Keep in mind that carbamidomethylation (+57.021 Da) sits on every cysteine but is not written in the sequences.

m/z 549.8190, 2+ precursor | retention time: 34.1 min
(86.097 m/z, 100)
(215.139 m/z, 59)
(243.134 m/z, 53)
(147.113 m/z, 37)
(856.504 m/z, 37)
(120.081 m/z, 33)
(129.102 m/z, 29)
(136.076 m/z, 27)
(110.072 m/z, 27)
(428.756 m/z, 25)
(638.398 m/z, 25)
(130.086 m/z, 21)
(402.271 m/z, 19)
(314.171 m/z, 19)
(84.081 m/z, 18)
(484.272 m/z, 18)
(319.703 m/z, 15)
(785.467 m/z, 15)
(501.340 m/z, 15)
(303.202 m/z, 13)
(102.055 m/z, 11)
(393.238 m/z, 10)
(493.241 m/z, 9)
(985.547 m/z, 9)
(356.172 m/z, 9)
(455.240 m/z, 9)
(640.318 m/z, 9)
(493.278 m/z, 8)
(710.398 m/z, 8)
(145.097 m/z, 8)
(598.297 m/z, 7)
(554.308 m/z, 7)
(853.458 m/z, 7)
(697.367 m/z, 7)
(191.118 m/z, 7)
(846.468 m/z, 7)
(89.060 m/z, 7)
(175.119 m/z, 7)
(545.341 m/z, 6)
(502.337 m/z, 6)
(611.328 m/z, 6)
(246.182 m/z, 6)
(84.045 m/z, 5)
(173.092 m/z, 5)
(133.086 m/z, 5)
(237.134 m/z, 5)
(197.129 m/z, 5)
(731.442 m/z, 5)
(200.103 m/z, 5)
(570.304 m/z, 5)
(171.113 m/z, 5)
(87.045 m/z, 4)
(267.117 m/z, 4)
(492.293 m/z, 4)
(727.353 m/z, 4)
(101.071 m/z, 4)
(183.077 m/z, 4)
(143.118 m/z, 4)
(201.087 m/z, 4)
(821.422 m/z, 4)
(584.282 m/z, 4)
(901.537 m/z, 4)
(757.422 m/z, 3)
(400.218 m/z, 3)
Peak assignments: 84.045 imm(E-H2O), 84.081 imm(K-NH3), 86.097 imm(L/I), 102.055 imm(E), 110.072 imm(H), 120.081 imm(F), 129.102 y1-H2O, 130.086 y1-NH3, 147.113 y1, 173.092 EA-CO internal, 183.077 EA-H2O internal, 201.087 EA internal, 215.139 a2, 237.134 HV internal, 243.134 b2, 246.182 y2, 303.202 y3, 314.171 b3, 319.703 y6²⁺, 356.172 AFH internal, 393.238 y7²⁺, 402.271 y4, 428.756 y8²⁺, 455.240 AFHV internal, 484.272 y9-H2O²⁺, 493.278 y9²⁺, 501.340 y5, 570.304 a5, 598.297 b5, 638.398 y6, 697.367 b6, 785.467 y7, 853.458 b8, 856.504 y8, 985.547 y9
First choice: LEAFHVVGVK
Estimated confidence: 99%
Other possibilities: none
Molecular formula: C52H83N13O13; Theoretical neutral mass: 1097.6233 Da; Precursor mass error: +0.1 ppm; Bonds covered: 9 of 9; Protein: Alkyl hydroperoxide reductase C (H16_A1460, Q0KBM6); Position in protein: 8-17; Organism: Cupriavidus necator

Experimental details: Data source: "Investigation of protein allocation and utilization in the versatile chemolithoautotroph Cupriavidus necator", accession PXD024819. Source species: Cupriavidus necator H16. Conditions of this sample: strain: H16 (DSM 428); genome: GCA_000009285.2; material: whole cells; setting: chemostat steady state; medium: minimal medium, ammonium limitation (fructose carbon source); dilution rate: 0.25 per hour. The proteins underwent trypsin digestion. Peptides were fragmented with HCD and the spectra were recorded on Q Exactive HF.